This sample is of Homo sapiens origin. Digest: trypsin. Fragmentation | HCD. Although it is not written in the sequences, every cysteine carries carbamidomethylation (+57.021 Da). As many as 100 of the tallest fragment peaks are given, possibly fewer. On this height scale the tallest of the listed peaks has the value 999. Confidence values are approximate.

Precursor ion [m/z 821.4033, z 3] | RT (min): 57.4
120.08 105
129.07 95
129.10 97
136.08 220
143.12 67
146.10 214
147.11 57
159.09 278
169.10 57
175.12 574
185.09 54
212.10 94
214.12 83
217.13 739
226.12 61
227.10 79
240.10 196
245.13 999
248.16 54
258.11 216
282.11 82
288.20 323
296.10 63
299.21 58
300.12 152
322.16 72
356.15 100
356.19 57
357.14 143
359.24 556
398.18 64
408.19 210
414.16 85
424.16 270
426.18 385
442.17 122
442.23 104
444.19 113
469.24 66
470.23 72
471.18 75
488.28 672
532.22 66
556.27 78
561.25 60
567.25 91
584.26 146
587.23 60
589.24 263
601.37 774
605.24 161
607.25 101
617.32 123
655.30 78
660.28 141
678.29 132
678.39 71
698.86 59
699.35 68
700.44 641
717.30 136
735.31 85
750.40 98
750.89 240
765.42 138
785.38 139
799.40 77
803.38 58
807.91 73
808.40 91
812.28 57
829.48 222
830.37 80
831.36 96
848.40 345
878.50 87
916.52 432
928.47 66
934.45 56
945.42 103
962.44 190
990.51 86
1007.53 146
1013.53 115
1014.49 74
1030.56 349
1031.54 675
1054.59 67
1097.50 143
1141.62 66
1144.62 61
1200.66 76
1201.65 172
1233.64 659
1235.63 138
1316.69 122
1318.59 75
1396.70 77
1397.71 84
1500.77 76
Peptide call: EQWYAGINPSDGIN(+0.98)SEVLEAIR
Est. probability: 0.99
Modifications: deamidation on N14
Chemical formula: C108H164N28O38
Share of listed intensity explained: 56%
Protein match: Mitotic interactor and substrate of PLK1 (MISP, Q8IVT2)
Protein positions: 635-656
Taxon: Homo sapiens
Precursor neutral mass: 2461.188 Da
Annotation: internal-AG = 129.07; immonium Y = 136.08; immonium W = 159.09; y1 = 175.12; internal-PS = 185.09; internal-NP = 212.10; b2-H2O = 240.10; b2 = 258.11; internal-PSD-H2O = 282.11; y2 = 288.20; internal-PSD = 300.12; internal-AGIN = 356.19; internal-PSDG = 357.14; y3 = 359.24; internal-NPSD = 414.16; b3-H2O = 426.18; b3 = 444.19; internal-PSDGI = 470.23; y4 = 488.28; b4-H2O = 589.24; y5 = 601.37; b4 = 607.25; b5-H2O = 660.28; b5 = 678.29; y6 = 700.44; b6-H2O = 717.30; b6 = 735.31; y14++ = 750.89; y15-NH3++ = 799.40; y15++ = 807.91; y15++ 13C = 808.40; y7 = 829.48; b7-NH3 = 831.36; b7 = 848.40; y8 = 916.52; y18++ = 928.47; b8-NH3 = 945.42; b8 = 962.44; y9-H2O = 1013.53; y9 = 1031.54; y10 = 1144.62; y11 = 1201.65; b12 = 1318.59; y14 = 1500.77